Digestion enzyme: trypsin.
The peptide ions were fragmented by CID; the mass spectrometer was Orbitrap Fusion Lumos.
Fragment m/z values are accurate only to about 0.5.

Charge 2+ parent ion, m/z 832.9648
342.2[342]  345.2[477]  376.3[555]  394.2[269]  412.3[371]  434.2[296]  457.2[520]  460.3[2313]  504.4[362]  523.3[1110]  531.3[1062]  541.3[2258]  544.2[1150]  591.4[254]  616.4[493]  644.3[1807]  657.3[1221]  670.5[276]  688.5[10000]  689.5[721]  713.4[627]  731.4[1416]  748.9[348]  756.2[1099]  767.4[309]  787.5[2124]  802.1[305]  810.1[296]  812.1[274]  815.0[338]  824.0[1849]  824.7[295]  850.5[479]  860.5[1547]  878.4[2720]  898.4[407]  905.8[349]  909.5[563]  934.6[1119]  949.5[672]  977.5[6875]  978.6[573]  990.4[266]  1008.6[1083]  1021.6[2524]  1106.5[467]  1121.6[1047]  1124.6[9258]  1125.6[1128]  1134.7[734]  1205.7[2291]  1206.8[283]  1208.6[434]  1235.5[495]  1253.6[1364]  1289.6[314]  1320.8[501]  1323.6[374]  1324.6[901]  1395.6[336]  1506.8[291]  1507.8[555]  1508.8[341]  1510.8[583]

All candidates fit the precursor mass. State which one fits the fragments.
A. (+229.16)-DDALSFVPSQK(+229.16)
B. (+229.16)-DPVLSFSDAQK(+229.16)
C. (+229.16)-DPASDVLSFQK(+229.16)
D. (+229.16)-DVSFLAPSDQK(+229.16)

Best fit: A
Matches among the b and y ions: 19 for A, 7 for B, 5 for C and 7 for D.

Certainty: 0.99
Fragment matches: y4 688.5, b7 977.5, b6 878.4, y7 1021.6, b2 460.3, y9 1205.7, y5 787.5, p-H2O^2 824.0, b4 644.3, b6-H2O 860.5, b5 731.4, y6 934.6, b3 531.3, y8 1134.7, y4 13C 689.5, b5-H2O 713.4, b7 13C 978.6, y1 376.3, y10 1320.8, a4 616.4, a6 850.5, b1 345.2, y2 504.4, b10 1289.6, y9 13C 1206.8, y4-H2O 670.5, y5^2 394.2, y3 591.4